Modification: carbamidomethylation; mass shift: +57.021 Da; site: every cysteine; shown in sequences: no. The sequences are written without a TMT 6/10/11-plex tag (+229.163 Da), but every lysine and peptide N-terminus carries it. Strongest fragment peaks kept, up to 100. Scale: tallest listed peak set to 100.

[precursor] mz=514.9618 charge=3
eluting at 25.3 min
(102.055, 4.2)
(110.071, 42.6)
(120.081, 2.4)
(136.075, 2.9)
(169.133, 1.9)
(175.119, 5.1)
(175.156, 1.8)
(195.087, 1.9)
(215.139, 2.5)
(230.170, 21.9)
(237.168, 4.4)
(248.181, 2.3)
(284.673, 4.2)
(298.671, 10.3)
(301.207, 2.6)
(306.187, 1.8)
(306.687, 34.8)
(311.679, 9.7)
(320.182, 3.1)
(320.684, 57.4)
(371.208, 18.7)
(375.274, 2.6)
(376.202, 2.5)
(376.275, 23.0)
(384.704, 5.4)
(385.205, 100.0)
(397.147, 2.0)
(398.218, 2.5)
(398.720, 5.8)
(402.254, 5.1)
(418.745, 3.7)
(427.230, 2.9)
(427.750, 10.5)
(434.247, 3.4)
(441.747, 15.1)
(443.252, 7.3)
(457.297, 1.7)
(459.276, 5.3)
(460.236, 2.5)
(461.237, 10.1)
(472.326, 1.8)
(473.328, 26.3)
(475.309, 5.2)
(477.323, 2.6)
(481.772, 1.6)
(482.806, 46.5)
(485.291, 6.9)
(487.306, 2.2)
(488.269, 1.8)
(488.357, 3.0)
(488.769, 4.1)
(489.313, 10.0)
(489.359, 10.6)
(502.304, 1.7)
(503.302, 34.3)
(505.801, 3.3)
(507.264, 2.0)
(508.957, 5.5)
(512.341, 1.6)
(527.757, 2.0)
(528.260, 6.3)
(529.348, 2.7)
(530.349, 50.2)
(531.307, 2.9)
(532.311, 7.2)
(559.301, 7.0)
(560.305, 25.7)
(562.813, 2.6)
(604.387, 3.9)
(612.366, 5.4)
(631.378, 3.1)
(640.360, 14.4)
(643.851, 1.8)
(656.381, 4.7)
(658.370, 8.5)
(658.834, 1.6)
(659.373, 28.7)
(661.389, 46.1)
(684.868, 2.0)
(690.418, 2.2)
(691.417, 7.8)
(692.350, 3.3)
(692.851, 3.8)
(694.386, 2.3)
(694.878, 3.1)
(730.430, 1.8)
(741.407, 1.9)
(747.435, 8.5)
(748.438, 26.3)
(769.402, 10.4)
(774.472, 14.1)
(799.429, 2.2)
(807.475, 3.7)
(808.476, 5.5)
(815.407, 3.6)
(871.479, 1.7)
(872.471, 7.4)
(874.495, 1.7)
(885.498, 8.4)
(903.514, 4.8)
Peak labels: y1 +K = 376.275; y2 +P = 473.328; y2++ = 237.168; y3 +G = 530.349; y4 +M = 661.389; y5 +I = 774.472; y6 +E = 903.514; b1 +A = 301.207; b2 +T = 402.254; b3 +T = 503.302; b4 +H = 640.360; b4++ = 320.684; b5 +E = 769.402; b5++ = 385.205; b6++ +I = 441.747; b7++ +M = 507.264; y3-H2O = 512.341; y6-H2O = 885.498; y6-H2O++ = 443.252; b3-H2O = 485.291; b4-H2O++ = 311.679; b5-H2O++ = 376.202; a3 = 475.309; a4 = 612.366; a5 = 741.407; precursor-H2O+++ = 508.957; Imm-E = 102.055; Imm-H = 110.071; cleaved tag = 230.170
Best hit: ATTHEIMGPK (near certain)
Modified residues: only the fixed ones | Chemical formula: C62[13C]8H117N15[15N]2O19S | Monoisotopic mass: 1541.8641 Da | Error: -0.4 ppm | Bond coverage: 9 of 9 | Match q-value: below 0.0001 | Protein match: ENTH domain-containing protein (PICALM, A0ABI7YYW7) | Protein positions: 29-38 | Neutral mass: 1541.864 Da | Stretches of unproven order: none
Probably co-isolated: ACVVHGSDLK [z=3] - b2 = 461.237; y2 = 489.359; b3 = 560.305; y3 = 604.387; b4 = 659.373; y4 = 691.417; y5 = 748.438

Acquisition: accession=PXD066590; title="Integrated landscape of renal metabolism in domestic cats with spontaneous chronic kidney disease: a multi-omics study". In terms of species, the sample is from Felis catus. Protein digestion was performed with trypsin. Spectra were acquired on Orbitrap Fusion Lumos.